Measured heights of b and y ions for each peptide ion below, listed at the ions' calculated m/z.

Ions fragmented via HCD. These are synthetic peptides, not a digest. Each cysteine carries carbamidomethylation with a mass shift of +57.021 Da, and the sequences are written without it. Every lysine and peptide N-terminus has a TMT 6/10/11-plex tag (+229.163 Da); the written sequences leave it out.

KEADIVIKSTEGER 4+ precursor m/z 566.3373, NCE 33
175.119	63	y1
294.218	8	b1^2
358.739	29	b2^2
361.183	29	y3
394.258	10	b3^2
451.771	100	b4^2
508.313	25	b5^2
529.015	15	b8^3
557.847	31	b6^2
558.025	14	b9^3
574.827	19	y8^2
591.708	14	b10^3
614.389	8	b7^2
624.361	12	y9^2
634.722	46	b11^3
653.729	8	b12^3
680.904	51	y10^2
696.743	73	b13^3
738.417	8	y11^2
773.936	19	y12^2
838.457	7	y13^2

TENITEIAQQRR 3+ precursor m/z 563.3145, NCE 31
175.119	57	y1
230.143	3	y3^2
294.172	4	y4^2
329.691	8	y5^2
331.220	10	y2
386.233	100	y6^2
450.754	13	y7^2
459.279	4	y3
460.260	16	b2
501.278	8	y8^2
574.303	65	b3
587.337	7	y4
614.841	21	y10^2
658.374	14	y5
679.363	15	y11^2
687.387	47	b4
757.412	72	b11^2
771.458	10	y6
788.435	20	b5
900.501	8	y7
917.478	88	b6
1030.562	10	b7
1101.599	6	b8
1229.657	2	b9
1357.718	2	y11

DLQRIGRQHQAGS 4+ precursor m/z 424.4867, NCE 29
106.050	25	y1
163.071	14	y2
234.108	2	y3
345.197	14	b1
371.724	4	b4^2
399.574	4	b8^3
445.260	100	b9^3
458.281	2	b2
487.946	85	b10^3
511.625	49	b11^3
530.632	90	b12^3
598.857	3	b8^2
667.386	2	b9^2

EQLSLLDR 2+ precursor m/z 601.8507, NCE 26
175.119	100	y1
290.146	3	y2
359.213	16	b1
403.230	1	y3
487.271	8	b2
516.314	2	y4
600.355	10	b3
603.346	7	y5
687.387	15	b4
716.430	7	y6
800.472	23	b5
844.489	13	y7
913.556	15	b6
1028.583	84	b7

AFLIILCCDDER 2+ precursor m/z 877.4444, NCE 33
175.119	27	y1
301.207	39	b1
304.162	100	y2
419.188	25	y3
448.276	36	b2
561.360	48	b3
674.444	52	b4
694.246	6	y5
787.528	39	b5
854.277	10	y6
900.612	19	b6
967.361	16	y7
1060.643	4	b7
1080.445	21	y8
1193.529	18	y9
1306.613	10	y10
1335.700	4	b9
1450.727	12	b10
1453.681	10	y11
1579.770	3	b11

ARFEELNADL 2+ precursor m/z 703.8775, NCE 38
132.102	9	y1
247.129	13	y2
301.207	2	b1
318.166	1	y3
431.735	35	b5^2
457.308	3	b2
488.277	15	b6^2
545.293	85	y5
580.817	20	b8^2
638.330	100	b9^2
733.419	4	b4
862.462	12	b5
975.546	6	b6
1089.589	11	b7
1160.626	2	b8
1275.653	5	b9

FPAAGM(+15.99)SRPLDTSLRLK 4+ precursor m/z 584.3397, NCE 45
323.234	3	y3^2
376.276	65	y1
377.239	97	b1
379.776	5	y4^2
423.292	6	y5^2
424.601	4	y9^3
473.816	100	y6^2
476.635	15	y10^3
489.360	59	y2
505.645	8	y11^3
531.329	12	y7^2
545.328	45	b3
587.871	11	y8^2
597.343	1	y14^3
616.366	19	b4
636.398	55	y9^2
673.387	33	b5
694.863	5	b11^2
859.993	3	y13^2
946.625	9	y6
979.556	7	y16^2
980.038	6	b16^2
1061.652	4	y7
1174.736	3	y8
1271.788	6	y9

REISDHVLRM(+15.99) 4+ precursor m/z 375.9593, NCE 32
193.639	1	b1^2
258.161	4	b2^2
322.154	2	y2
323.177	4	b6^3
358.219	3	b4^2
415.732	100	b5^2
435.238	14	y3
484.262	22	b6^2
533.796	2	b7^2
534.307	7	y4
830.457	4	b5

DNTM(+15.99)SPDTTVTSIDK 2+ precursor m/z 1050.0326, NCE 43
345.197	57	b1
376.276	100	y1
459.240	30	b2
491.303	22	y2
560.288	34	b3
604.387	9	y3
691.419	14	y4
707.323	4	b4
792.466	14	y5
794.355	3	b5
891.535	5	y6
992.583	4	y7
1006.435	1	b7
1093.630	4	y8
1305.710	4	y10

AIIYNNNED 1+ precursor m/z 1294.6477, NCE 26
301.207	15	b1
414.291	59	b2
527.375	100	b3
605.216	5	y5
690.439	78	b4
768.279	6	y6
804.482	51	b5
881.364	7	y7
918.525	41	b6
994.448	4	y8
1032.568	36	b7
1161.610	61	b8

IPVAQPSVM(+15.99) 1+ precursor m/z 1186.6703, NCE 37
166.053	10	y1
265.122	10	y2
343.254	100	b1
352.154	3	y3
440.307	15	b2
449.206	26	y4
539.375	34	b3
610.413	44	b4
738.471	36	b5
835.524	1	b6
844.423	1	y8
922.556	4	b7

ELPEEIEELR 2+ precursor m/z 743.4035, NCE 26
175.119	33	y1
288.203	100	y2
359.213	50	b1
417.246	28	y3
472.297	85	b2
507.759	2	y8^2
546.288	4	y4
569.350	3	b3
659.372	28	y5
698.392	17	b4
788.415	16	y6
827.435	38	b5
940.519	18	b6
1014.510	76	y8
1069.562	32	b7
1127.594	31	y9
1198.604	86	b8
1311.688	21	b9